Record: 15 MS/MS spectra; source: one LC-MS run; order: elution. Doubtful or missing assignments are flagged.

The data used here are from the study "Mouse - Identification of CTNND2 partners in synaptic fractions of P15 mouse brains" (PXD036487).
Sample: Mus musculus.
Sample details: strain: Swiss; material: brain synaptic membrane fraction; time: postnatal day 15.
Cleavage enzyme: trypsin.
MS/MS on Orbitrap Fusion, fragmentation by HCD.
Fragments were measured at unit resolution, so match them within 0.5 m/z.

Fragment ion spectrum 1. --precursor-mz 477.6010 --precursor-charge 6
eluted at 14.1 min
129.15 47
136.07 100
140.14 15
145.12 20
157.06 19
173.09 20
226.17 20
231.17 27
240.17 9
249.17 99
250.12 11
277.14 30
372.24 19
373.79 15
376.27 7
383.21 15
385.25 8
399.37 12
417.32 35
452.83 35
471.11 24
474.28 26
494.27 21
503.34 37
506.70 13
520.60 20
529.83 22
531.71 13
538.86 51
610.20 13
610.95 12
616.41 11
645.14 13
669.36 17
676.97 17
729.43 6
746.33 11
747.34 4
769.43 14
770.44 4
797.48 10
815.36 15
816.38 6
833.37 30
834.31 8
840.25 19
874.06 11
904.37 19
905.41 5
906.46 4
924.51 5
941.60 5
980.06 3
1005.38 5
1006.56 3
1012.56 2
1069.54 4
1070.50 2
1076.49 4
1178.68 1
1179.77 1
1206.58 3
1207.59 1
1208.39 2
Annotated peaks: -
Proposed sequence: not identified

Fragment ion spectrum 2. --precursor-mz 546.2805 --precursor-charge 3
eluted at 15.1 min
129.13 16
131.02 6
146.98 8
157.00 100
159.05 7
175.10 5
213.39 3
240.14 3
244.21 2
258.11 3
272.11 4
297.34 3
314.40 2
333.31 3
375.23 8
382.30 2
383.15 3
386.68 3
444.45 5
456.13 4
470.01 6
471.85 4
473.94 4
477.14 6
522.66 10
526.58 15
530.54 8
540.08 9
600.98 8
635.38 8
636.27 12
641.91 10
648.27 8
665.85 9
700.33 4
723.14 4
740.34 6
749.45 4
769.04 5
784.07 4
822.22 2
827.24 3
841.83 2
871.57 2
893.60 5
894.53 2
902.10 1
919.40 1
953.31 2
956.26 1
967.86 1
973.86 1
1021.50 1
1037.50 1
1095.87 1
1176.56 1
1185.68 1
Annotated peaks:
y1-H2O	129.13
a2	131.02
y1	146.98
b2	159.05
b3-H2O	240.14
b3	258.11
y6++	375.23
y5-NH3	635.38
b7	700.33
y6	749.45
Proposed sequence: SAVQRGTSTPEYNVK
Certainty: more likely than not

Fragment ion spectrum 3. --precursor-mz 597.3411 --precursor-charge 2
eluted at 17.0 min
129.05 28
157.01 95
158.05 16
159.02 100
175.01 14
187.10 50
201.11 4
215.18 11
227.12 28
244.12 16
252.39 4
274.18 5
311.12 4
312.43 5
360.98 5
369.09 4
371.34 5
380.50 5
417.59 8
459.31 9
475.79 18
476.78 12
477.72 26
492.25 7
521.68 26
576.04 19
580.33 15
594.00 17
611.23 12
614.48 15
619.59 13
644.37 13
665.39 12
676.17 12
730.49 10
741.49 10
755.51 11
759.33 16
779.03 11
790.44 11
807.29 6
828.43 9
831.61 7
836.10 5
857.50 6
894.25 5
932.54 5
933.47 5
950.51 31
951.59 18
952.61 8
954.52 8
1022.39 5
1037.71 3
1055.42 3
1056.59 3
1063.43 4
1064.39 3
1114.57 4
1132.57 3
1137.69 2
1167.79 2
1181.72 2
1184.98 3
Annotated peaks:
a1	129.05
y1-H2O	157.01
y1	175.01
b2-NH3	227.12
b2	244.12
y3	371.34
y9++	475.79
b6	665.39
y9-H2O	932.54
y9	950.51
y9 M+1	951.59
y10	1037.71
Proposed sequence: RSPPNLSAVPR
Certainty: about even
Also possible: AATPPGVARPTR, less likely
The fragments do not clearly separate these candidates.

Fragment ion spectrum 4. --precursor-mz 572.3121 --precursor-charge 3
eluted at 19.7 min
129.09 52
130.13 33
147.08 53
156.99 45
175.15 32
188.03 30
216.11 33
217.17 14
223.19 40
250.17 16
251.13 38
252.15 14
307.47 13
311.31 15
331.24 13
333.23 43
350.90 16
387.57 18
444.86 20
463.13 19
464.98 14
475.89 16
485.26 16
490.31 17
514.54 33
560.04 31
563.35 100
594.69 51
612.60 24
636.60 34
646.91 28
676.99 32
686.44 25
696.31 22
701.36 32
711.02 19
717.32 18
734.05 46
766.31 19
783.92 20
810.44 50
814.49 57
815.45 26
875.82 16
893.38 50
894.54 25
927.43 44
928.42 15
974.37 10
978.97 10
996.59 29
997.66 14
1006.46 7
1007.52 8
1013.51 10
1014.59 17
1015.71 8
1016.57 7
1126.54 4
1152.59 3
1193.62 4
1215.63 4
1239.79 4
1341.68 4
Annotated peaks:
y1-H2O	156.99
y1	175.15
b4++	251.13
b13+++	514.54
b10-H2O++	563.35
y5 or b6	701.36
y6	814.49
y6 M+1	815.45
b9-H2O or y8-H2O	996.59
y8 or b9	1014.59
b10-NH3	1126.54
Proposed sequence: ESQRISAEIERQLR
Certainty: less likely

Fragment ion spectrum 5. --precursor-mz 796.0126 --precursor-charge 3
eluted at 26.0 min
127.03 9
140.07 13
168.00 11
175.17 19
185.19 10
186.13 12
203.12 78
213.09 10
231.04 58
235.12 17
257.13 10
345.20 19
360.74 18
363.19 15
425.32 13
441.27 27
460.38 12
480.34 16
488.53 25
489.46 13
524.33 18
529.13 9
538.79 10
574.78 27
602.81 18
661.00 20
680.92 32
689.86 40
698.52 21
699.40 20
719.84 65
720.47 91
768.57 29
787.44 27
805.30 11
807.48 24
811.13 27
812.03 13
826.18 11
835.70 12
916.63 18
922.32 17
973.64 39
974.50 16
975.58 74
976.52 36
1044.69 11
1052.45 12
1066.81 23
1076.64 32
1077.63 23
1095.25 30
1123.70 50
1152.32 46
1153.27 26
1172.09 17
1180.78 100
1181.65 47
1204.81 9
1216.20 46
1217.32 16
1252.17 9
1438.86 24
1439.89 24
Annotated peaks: -
Proposed sequence: no peptide assigned

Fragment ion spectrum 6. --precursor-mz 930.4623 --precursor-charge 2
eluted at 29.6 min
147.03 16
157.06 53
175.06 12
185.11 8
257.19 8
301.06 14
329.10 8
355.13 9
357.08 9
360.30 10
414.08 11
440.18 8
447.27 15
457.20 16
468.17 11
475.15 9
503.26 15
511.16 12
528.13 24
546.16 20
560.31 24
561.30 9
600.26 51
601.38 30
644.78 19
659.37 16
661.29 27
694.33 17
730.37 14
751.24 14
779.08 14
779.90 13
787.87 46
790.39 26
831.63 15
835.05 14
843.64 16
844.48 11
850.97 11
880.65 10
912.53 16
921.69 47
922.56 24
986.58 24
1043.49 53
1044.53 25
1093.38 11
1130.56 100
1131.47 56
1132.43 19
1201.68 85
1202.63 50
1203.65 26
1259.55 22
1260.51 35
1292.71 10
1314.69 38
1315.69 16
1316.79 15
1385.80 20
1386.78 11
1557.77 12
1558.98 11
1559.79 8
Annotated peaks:
a2 or y1	147.03
b2-H2O	157.06
b2	175.06
y2-H2O	257.19
b5-H2O	457.20
b5	475.15
y4	503.26
b6-H2O	528.13
b6	546.16
y5	560.31
y5 M+1	561.30
b7	659.37
y6	661.29
b8	730.37
y7	790.39
y17++	843.64
prec-H2O++	921.69
y9	986.58
y10	1043.49
y10 M+1	1044.53
y11	1130.56
y11 M+1	1131.47
y12	1201.68
y12 M+1	1202.63
y13	1314.69
y13 M+1	1315.69
y14	1385.80
y14 M+1	1386.78
y16	1557.77
Proposed sequence: SSQGDALASGPVETGPMKK
Certainty: almost certain
Chemical formula: C77H130N22O29S; Precursor error: +0.3 ppm; Bonds covered: 12 of 18; From protein: Serine/threonine-protein kinase mTOR (Mtor, Q9JLN9); Order not fixed by the main ion series: G4-D5, P11-V12, P16-K19

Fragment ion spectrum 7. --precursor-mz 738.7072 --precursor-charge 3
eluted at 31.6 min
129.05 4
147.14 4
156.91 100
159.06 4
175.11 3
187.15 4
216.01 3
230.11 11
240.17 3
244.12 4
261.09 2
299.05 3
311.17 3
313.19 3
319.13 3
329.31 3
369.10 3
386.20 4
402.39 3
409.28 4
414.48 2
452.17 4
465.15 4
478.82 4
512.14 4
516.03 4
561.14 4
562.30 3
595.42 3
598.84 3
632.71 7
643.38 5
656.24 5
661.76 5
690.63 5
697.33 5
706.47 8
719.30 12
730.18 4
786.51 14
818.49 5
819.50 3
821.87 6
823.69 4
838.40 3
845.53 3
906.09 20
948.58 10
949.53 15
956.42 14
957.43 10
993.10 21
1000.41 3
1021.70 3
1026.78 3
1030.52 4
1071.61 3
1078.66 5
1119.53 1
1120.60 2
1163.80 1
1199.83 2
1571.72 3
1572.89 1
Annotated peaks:
y1-H2O	129.05
y1	147.14
b2	230.11
b4-H2O	386.20
b7	643.38
y7	786.51
y16++	821.87
y18++	906.09
y19++	949.53
y20++	993.10
y10	1071.61
y11	1199.83
y15	1571.72
y15 M+1	1572.89
Proposed sequence: TQSSPAAPGSMKSPTDQPTVVK
Certainty: highly likely
Chemical formula: C93H156N26O34S; Precursor error: -0.0 ppm; Bonds covered: 9 of 21; From protein: Histone deacetylase 5 (Hdac5, Q9Z2V6); Order not fixed by the main ion series: T1-Q2, P5-A6, P8-M11, S13-T15, D16-V21

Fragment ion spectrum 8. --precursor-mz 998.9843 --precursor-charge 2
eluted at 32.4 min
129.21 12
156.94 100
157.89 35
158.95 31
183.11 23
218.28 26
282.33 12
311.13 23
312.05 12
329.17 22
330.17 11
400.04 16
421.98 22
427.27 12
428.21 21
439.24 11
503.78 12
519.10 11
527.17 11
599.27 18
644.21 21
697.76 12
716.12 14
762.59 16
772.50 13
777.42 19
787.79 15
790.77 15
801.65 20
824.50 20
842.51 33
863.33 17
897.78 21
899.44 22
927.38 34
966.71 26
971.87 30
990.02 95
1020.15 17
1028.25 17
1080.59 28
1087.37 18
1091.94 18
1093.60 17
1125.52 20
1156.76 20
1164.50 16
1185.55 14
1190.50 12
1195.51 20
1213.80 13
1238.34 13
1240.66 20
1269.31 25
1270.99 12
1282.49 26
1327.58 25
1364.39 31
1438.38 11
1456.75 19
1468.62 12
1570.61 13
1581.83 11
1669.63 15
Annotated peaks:
y1-H2O	129.21
y2	218.28
b6	644.21
b9-H2O	899.44
prec-H2O++	990.02
y11	1080.59
y12	1195.51
y13	1282.49
y15	1468.62
y16	1581.83
Proposed sequence: KSAELDASDSSSSSNLSLAK
Certainty: highly likely
Chemical formula: C80H137N23O36; Precursor error: -2.8 ppm; Bonds covered: 7 of 19; From protein: MAP/microtubule affinity-regulating kinase 3 (Mark3, Q03141); Order not fixed by the main ion series: K1-E4, S10-L18, A19-K20

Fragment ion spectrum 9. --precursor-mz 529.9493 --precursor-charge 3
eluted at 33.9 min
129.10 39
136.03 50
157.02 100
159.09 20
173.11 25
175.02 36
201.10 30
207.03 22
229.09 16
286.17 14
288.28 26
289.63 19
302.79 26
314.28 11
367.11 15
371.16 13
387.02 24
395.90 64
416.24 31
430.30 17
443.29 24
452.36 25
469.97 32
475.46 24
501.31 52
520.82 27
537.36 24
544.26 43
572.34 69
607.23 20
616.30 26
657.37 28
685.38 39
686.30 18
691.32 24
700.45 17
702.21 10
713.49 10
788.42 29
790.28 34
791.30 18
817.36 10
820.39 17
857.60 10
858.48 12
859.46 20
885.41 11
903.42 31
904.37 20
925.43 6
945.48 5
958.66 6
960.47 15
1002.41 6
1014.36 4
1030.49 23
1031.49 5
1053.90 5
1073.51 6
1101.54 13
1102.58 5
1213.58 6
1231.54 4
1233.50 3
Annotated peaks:
y1-H2O	157.02
y1	175.02
y2	288.28
b6++	302.79
b7++	367.11
b8++	395.90
y4	430.30
b9-H2O++	443.29
b9++	452.36
y5	501.31
b11++	544.26
y6	572.34
y14++	657.37
y7	685.38
y7 M+1	686.30
b8	790.28
b8 M+1	791.30
b9-H2O	885.41
b9	903.42
b9 M+1	904.37
Proposed sequence: HHGSGQEGLLAAAALR
Certainty: almost certain
Chemical formula: C67H110N24O21; Precursor error: -1.0 ppm; Bonds covered: 10 of 15; Order not fixed by the main ion series: G3-Q6

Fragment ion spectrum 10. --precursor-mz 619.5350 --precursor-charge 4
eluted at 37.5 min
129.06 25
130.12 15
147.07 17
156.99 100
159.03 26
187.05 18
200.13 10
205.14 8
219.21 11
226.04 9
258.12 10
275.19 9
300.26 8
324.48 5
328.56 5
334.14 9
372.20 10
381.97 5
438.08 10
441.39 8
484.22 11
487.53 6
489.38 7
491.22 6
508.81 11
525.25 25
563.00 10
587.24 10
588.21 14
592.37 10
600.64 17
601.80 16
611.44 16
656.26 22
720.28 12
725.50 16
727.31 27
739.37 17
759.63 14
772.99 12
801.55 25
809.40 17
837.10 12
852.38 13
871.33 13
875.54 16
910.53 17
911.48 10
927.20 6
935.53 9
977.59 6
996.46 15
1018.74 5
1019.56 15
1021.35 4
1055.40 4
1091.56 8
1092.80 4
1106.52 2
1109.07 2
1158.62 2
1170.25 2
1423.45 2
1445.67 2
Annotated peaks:
y1-H2O	129.06
y1	147.07
a2	159.03
b2	187.05
y2-NH3	258.12
y2	275.19
b3	300.26
y5++	328.56
y3 or y7++	438.08
y4	525.25
y5	656.26
y6	727.31
b13++	801.55
b15++	910.53
b17++	1019.56
y11	1423.45
Proposed sequence: GELSEDRHKQYEEFAMSYQK
Certainty: almost certain
Chemical formula: C107H159N29O37S; Precursor error: -2.6 ppm; Bonds covered: 10 of 19; From protein: Regulator of nonsense transcripts 2 (Upf2, A2AT37); Order not fixed by the main ion series: G1-E2, S4-K9, Q10-E13

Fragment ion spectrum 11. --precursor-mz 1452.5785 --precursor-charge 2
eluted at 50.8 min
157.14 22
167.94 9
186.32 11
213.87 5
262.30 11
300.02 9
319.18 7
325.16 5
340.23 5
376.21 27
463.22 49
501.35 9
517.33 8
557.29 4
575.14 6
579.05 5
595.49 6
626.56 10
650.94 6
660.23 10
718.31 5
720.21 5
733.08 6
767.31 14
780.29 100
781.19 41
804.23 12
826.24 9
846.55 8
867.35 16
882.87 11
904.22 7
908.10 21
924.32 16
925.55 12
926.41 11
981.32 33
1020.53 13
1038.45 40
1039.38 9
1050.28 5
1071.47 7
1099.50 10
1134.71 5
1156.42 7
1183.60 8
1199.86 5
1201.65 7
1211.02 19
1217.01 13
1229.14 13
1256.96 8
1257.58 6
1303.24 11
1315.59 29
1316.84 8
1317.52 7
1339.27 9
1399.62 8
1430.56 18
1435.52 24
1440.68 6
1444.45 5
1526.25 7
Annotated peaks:
y1-H2O	157.14
y2	262.30
y3	319.18
y4	376.21
y5	463.22
b8-H2O	575.14
y8	780.29
y8 M+1	781.19
b11-H2O	804.23
y9	867.35
y10	924.32
y11	981.32
y12	1038.45
y12 M+1	1039.38
a13	1071.47
b13	1099.50
b14	1156.42
y13-H2O	1183.60
y26++	1199.86
y13	1201.65
y28++	1256.96
y15	1315.59
y16	1430.56
Proposed sequence: GGGGYGGSGDGYNGFGNDGGYGGGSPGYSGGSR
Certainty: almost certain
Chemical formula: C120H162N38O48; Precursor error: +0.7 ppm; Bonds covered: 16 of 32; From protein: Heterogeneous nuclear ribonucleoprotein A1 (Hnrnpa1, Q5EBP8); Order not fixed by the main ion series: G1-Y5, S8-N13, F15-N17, P26-Y28, S32-R33

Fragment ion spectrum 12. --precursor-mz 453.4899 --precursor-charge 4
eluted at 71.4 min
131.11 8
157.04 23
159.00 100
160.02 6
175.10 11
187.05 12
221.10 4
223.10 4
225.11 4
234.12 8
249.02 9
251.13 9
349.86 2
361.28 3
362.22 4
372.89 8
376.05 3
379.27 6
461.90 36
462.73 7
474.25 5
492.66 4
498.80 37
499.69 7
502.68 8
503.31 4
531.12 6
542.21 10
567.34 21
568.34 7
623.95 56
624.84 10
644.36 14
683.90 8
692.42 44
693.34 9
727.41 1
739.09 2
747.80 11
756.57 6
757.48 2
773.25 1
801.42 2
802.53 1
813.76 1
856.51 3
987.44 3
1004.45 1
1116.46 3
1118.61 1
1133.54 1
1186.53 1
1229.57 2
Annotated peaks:
y1-H2O	157.04
W immonium	159.00
y1	175.10
b2	187.05
y2	361.28
y5++ or y8-H2O+++	372.89
y10+++	461.90
y11-H2O+++	498.80
y7++	502.68
y8++	567.34
y9++	623.95
y10++	692.42
y11-H2O++ or y11-NH3++	747.80
y11++	756.57
y6-NH3	856.51
y7-NH3	987.44
y7	1004.45
y8-NH3	1116.46
y8	1133.54
Proposed sequence: SVLQHLEMELNRWR
Certainty: almost certain
Chemical formula: C79H127N25O22S; Precursor error: -0.2 ppm; Bonds covered: 8 of 13; Order not fixed by the main ion series: S1-V2, M8-R12

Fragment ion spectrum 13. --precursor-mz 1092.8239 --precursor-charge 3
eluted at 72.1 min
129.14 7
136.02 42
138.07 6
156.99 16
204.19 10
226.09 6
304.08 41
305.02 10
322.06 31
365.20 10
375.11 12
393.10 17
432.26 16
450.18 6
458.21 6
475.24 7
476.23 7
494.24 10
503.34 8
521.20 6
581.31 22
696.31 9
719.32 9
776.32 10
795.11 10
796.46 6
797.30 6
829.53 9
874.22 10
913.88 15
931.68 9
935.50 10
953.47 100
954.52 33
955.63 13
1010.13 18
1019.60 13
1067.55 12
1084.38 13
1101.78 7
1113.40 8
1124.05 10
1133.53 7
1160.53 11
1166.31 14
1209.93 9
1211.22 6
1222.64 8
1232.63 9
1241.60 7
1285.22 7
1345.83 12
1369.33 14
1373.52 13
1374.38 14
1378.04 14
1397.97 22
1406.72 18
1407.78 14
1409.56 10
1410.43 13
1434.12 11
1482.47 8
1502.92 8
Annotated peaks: -
Proposed sequence: not identified

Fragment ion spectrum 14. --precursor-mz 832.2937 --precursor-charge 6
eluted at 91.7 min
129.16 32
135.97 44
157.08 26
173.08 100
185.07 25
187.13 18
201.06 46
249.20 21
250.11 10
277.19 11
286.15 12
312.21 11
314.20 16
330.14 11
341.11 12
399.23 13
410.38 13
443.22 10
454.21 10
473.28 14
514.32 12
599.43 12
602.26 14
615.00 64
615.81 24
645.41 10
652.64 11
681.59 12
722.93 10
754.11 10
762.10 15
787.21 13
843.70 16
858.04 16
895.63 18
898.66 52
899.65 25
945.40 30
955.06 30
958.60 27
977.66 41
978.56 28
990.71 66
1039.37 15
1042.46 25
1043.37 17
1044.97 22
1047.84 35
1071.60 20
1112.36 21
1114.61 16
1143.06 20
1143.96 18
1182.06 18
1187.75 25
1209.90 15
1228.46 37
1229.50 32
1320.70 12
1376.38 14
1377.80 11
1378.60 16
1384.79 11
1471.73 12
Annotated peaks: -
Proposed sequence: no peptide assigned

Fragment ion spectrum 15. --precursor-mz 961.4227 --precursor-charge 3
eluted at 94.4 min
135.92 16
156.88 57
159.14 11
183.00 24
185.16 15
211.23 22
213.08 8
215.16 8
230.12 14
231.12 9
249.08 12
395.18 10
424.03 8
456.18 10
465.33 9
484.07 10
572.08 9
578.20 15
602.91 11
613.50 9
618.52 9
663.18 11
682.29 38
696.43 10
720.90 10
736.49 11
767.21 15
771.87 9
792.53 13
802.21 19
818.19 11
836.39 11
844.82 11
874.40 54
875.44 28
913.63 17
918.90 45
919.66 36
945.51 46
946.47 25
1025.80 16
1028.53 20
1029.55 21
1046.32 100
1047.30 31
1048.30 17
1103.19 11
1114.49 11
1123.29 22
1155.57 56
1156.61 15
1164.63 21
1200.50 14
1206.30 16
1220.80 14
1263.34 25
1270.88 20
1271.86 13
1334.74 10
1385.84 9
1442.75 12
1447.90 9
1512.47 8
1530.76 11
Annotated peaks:
W immonium	159.14
b5 or b10++	572.08
y5	613.50
b13++	720.90
b7	802.21
y8	874.40
y8 M+1	875.44
y18++	918.90
y9	945.51
y9 M+1	946.47
b9	1046.32
b9 M+1	1047.30
y11	1155.57
y11 M+1	1156.61
y25++ or y12	1270.88
y14	1442.75
Proposed sequence: WRGGDDDEDPPLSGDDPLAGGFGFSFR
Certainty: highly likely
Chemical formula: C127H176N34O44; Precursor error: -4.1 ppm; Bonds covered: 7 of 26; From protein: Adenylate cyclase type 5 (Adcy5, P84309); Order not fixed by the main ion series: W1-D7, E8-D9, P10-S13, G14-D16, P17-L18, G20-F22, G23-R27